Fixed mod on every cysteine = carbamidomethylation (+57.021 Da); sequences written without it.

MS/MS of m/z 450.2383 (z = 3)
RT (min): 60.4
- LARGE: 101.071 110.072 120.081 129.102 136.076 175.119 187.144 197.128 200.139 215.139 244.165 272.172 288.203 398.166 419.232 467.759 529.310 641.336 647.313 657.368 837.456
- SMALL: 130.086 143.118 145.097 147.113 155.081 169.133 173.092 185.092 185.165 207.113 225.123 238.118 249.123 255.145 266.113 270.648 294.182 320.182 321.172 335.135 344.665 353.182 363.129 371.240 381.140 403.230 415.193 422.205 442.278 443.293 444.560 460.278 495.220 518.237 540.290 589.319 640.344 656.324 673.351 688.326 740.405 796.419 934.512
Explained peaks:
imm Q: 101.071
imm H: 110.072
y1: 175.119
y4²⁺: 270.648
a2: 272.172
y2: 288.203
internal-PPV: 294.182
y5²⁺: 321.172
b3-NH3: 398.166
y3: 403.230
b3: 415.193
y7²⁺: 419.232
prec-NH3³⁺: 444.560
y8²⁺: 467.759
b4-NH3: 495.220
y4: 540.290
y5: 641.336
internal-PPVTHD: 647.313
y6: 740.405
y7: 837.456
y8: 934.512
Candidates, best first:
- [+43.0058]-KQDPPVTHDLR - 99%
Modified residues: carbamylation on the N-terminus
Intensity explained: 44%
Protein: DnaJ homolog subfamily B member 1 (DNAJB1, P25685)
Protein positions: 159-169

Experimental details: Derived from Homo sapiens. The proteins were cleaved with trypsin. MS2 fragmentation method: HCD.